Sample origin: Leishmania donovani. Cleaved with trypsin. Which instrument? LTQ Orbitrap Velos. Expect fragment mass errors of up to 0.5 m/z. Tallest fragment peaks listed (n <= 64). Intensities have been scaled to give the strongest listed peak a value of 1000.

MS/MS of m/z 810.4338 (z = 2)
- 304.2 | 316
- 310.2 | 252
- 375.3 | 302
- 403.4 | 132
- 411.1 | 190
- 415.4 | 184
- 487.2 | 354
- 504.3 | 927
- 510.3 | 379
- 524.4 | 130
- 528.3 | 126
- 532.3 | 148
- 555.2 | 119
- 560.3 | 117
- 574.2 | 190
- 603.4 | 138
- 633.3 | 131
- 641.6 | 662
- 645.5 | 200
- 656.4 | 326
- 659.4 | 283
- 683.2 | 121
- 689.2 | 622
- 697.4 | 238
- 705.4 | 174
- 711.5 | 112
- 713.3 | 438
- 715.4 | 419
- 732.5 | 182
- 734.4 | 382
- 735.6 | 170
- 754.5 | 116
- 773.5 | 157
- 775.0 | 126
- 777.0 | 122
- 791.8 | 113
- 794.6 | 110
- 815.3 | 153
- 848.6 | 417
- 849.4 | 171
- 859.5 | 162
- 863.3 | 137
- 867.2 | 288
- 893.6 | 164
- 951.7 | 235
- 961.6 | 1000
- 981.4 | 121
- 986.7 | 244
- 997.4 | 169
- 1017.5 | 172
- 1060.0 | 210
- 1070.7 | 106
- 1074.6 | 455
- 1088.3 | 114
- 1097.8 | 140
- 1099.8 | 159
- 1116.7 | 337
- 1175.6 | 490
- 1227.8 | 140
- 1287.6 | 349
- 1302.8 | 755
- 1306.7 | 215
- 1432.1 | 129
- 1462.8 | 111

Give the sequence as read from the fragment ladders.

Precursor neutral mass is 1618.853 Da (m/z 810.4338, charge state 2+).

y series from the C-terminal end, starting value H2O + H+ (19.018):
y2 304.2: +285.2 = a gap, perhaps E + R, or V + W
y3 375.3: +71.1 = A
y4 504.3: +129.0 = E
y5 603.4: +99.1 = V
y6 734.4: +131.0 = M
y7 848.6: +114.2 = N
y8 961.6: +113.0 = L/I
y9 1074.6: +113.0 = L/I
y10 1175.6: +101.0 = T
y11 1306.7: +131.1 = M
What remains between the final y ion and the whole peptide (MH+)? 313.2 = an unassigned stretch

b ladder (N-terminus first), start = proton (1.007):
b ion 659.4: +658.4 = an unassigned stretch
b ion 1017.5: +358.1 = an unassigned stretch
b ion 1116.7: +99.2 = V

What the steps support is {313.2}MTLLNMVEA{285.2}; they leave the rest open. Any L could be I.

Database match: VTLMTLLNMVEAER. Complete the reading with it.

313.2: VTL, 313.200 by calculation
285.2: ER, 285.144 by calculation
The peptide's calculated mass is 1618.842 Da.

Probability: 99%
Fragment ions: 304.2 is y2 | 375.3 is y3 | 504.3 is y4 | 603.4 is y5 | 734.4 is y6 | 848.6 is y7 | 961.6 is y8 | 1074.6 is y9 | 1175.6 is y10 | 1306.7 is y11 | 659.4 is b6 | 1017.5 is b9 | 1116.7 is b10 | 528.3 is b5-H2O | 754.5 is b7-H2O | 849.4 is y7 iso1